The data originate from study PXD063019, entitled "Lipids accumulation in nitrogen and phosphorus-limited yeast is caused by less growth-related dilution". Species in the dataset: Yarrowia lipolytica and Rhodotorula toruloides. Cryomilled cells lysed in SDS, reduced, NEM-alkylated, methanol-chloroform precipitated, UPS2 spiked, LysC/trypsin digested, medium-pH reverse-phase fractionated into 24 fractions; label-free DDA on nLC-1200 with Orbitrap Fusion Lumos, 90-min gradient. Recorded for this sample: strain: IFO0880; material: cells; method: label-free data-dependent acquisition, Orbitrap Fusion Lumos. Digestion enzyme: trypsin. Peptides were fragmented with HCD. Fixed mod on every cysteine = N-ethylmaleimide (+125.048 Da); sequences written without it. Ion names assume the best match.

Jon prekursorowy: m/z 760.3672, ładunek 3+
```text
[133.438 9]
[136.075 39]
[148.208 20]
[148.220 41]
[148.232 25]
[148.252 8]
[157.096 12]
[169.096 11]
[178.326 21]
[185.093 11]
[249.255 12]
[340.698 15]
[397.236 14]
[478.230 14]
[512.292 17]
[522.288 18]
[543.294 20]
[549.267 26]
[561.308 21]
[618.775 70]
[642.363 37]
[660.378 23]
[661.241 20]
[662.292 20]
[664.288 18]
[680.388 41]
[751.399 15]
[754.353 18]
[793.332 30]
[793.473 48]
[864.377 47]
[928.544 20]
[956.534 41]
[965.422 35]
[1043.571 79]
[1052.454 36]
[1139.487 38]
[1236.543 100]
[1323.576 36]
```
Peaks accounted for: 478.230 -> y4; 549.267 -> y5 +A; 664.288 -> y6 +D; 793.332 -> y7 +E; 864.377 -> y8 +A; 965.422 -> y9 +T; 1052.454 -> y10 +S; 1139.487 -> y11 +S; 1236.543 -> y12 +P; 618.775 -> y12^2+; 1323.576 -> y13 +S; 662.292 -> y13^2+; 512.292 -> b5; 680.388 -> b7 +PA; 340.698 -> b7^2+; 793.473 -> b8 +L; 397.236 -> b8^2+; 956.534 -> b9 +Y; 1043.571 -> b10 +S; 522.288 -> b10^2+; 928.544 -> a9; 169.096 -> internal PA; 185.093 -> internal SP; 136.075 -> imm(Y)
Peptide candidates:
  GRLGQPALYSPSSTAEDAESSR | very strong, 99%
Calculated mass: 2278.0826 Da; Explained intensity: 73%; Stretches of unproven order: G1-Q5, P6-A7, E19-R22